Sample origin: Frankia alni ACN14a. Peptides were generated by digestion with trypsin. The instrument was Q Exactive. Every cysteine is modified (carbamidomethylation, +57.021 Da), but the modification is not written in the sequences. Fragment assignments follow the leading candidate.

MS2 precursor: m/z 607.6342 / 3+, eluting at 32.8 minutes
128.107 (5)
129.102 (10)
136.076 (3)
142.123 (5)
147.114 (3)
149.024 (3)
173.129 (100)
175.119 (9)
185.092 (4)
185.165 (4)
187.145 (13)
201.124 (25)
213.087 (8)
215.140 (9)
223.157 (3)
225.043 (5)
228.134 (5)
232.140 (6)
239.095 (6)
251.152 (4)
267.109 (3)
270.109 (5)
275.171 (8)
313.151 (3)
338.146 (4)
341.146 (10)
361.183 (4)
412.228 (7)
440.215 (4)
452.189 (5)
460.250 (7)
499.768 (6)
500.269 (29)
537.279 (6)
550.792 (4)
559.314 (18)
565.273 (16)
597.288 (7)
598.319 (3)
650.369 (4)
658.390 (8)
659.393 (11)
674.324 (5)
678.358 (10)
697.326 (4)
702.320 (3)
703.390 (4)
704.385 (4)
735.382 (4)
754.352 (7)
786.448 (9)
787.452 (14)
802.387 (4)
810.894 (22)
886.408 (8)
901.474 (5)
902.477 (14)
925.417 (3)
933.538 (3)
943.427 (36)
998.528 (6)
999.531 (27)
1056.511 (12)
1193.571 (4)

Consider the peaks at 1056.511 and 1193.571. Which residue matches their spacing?
Observed difference: 137.060. Matching residue: histidine (H). Residue mass: 137.059.

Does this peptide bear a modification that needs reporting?
No, none to report.

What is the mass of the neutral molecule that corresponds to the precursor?
It is 1819.881 Da, since (m/z − 1.00728) × 3 gives that value.

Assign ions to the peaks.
[(147.114, "y1 +K"), (275.171, "y3 +GA"), (412.228, "y4 +H"), (674.324, "y6 +DF"), (886.408, "y8 +PD"), (943.427, "y9 +G"), (1056.511, "y10 +I"), (1193.571, "y11 +H"), (597.288, "y11²⁺"), (697.326, "y13²⁺ +AE"), (754.352, "y14²⁺ +N"), (810.894, "y15²⁺ +L"), (201.124, "b2 +TV"), (802.387, "b15²⁺"), (129.102, "y1-H2O"), (925.417, "y9-H2O"), (173.129, "a2"), (185.092, "internal-PD-CO"), (213.087, "internal-PD"), (223.157, "internal-HI-CO"), (228.134, "internal-LN"), (251.152, "internal-HI"), (267.109, "internal-EH"), (270.109, "internal-GPD"), (338.146, "internal-AEH"), (452.189, "internal-NAEH")]

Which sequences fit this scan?
- TVLNAEHIGPDDFHGAK: almost certain